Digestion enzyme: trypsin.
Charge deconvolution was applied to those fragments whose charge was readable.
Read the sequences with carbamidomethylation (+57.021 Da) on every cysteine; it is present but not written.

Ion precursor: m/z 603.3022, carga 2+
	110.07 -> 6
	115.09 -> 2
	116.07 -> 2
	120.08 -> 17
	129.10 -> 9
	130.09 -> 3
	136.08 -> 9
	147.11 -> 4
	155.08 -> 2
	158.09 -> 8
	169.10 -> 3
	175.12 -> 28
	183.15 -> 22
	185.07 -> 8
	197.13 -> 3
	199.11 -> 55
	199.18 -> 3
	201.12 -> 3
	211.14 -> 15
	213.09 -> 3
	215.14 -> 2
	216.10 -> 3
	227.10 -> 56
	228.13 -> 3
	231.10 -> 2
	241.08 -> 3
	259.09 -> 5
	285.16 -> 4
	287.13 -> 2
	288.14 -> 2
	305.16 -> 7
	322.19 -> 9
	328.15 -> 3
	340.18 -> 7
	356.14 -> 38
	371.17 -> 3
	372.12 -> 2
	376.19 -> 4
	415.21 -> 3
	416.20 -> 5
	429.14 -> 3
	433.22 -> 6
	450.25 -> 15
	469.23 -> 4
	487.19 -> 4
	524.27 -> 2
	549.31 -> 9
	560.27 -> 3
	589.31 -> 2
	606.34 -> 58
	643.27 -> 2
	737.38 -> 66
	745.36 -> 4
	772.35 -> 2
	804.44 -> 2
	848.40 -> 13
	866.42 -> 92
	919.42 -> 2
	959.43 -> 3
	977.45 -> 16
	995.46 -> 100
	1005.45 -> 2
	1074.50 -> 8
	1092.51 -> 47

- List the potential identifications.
  LPEEMGVQFR
Est. probability: 99%

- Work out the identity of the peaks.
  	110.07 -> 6 [unassigned]
	115.09 -> 2 [unassigned]
	116.07 -> 2 [unassigned]
	120.08 -> 17 [immonium F]
	129.10 -> 9 [unassigned]
	130.09 -> 3 [unassigned]
	136.08 -> 9 [unassigned]
	147.11 -> 4 [unassigned]
	155.08 -> 2 [unassigned]
	158.09 -> 8 [y1-NH3]
	169.10 -> 3 [unassigned]
	175.12 -> 28 [y1]
	183.15 -> 22 [a2]
	185.07 -> 8 [unassigned]
	197.13 -> 3 [unassigned]
	199.11 -> 55 [int PE-CO]
	199.18 -> 3 [unassigned]
	201.12 -> 3 [unassigned]
	211.14 -> 15 [b2]
	213.09 -> 3 [unassigned]
	215.14 -> 2 [unassigned]
	216.10 -> 3 [unassigned]
	227.10 -> 56 [int PE]
	228.13 -> 3 [int VQ]
	231.10 -> 2 [int EE-CO]
	241.08 -> 3 [int EE-H2O]
	259.09 -> 5 [int EE]
	285.16 -> 4 [int GVQ]
	287.13 -> 2 [unassigned]
	288.14 -> 2 [int MGV]
	305.16 -> 7 [y2-NH3]
	322.19 -> 9 [y2]
	328.15 -> 3 [unassigned]
	340.18 -> 7 [b3]
	356.14 -> 38 [int PEE]
	371.17 -> 3 [unassigned]
	372.12 -> 2 [unassigned]
	376.19 -> 4 [unassigned]
	415.21 -> 3 [unassigned]
	416.20 -> 5 [int MGVQ]
	429.14 -> 3 [unassigned]
	433.22 -> 6 [y3-NH3]
	450.25 -> 15 [y3]
	469.23 -> 4 [b4]
	487.19 -> 4 [int PEEM]
	524.27 -> 2 [unassigned]
	549.31 -> 9 [y4]
	560.27 -> 3 [unassigned]
	589.31 -> 2 [y5-NH3]
	606.34 -> 58 [y5]
	643.27 -> 2 [int PEEMGV]
	737.38 -> 66 [y6]
	745.36 -> 4 [unassigned]
	772.35 -> 2 [unassigned]
	804.44 -> 2 [unassigned]
	848.40 -> 13 [y7-H2O]
	866.42 -> 92 [y7]
	919.42 -> 2 [unassigned]
	959.43 -> 3 [unassigned]
	977.45 -> 16 [y8-H2O]
	995.46 -> 100 [y8]
	1005.45 -> 2 [unassigned]
	1074.50 -> 8 [y9-H2O]
	1092.51 -> 47 [y9]